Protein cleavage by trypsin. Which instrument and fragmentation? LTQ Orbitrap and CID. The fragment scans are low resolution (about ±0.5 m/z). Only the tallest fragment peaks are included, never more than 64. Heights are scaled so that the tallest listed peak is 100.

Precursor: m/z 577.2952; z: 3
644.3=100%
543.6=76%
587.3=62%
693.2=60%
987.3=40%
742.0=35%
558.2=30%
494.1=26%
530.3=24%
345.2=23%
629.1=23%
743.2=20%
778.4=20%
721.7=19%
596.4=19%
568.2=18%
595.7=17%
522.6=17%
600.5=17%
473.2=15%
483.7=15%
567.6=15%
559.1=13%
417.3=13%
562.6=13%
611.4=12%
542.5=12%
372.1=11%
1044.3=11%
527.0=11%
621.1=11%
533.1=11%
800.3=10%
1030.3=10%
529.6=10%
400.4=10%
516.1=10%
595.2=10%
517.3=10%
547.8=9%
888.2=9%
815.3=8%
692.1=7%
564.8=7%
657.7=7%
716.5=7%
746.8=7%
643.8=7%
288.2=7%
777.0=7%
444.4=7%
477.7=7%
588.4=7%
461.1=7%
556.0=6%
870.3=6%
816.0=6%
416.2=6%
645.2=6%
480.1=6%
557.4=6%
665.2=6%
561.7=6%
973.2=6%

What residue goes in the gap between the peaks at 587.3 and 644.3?
A residue mass of 57.0, that of glycine (G), matches the observed gap of 57.0.

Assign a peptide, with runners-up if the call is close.
MYEHDVIVVGGGGAGLR
Reliability: firm
Could also be: none close

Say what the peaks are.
{"y2": 288.2, "y3": 345.2, "y9 2+": 372.1, "y4": 416.2, "y5": 473.2, "y6": 530.3, "b9 2+": 543.6, "y7": 587.3, "y7 13C": 588.4, "b12 2+": 629.1, "y8": 644.3, "y8 13C": 645.2, "b14 2+": 693.2, "b15 2+": 721.7, "b16 2+": 778.4, "b7-H2O": 870.3, "b8": 987.3}

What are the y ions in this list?
y2, y3, y4, y5, y6, y7, y8 and y9.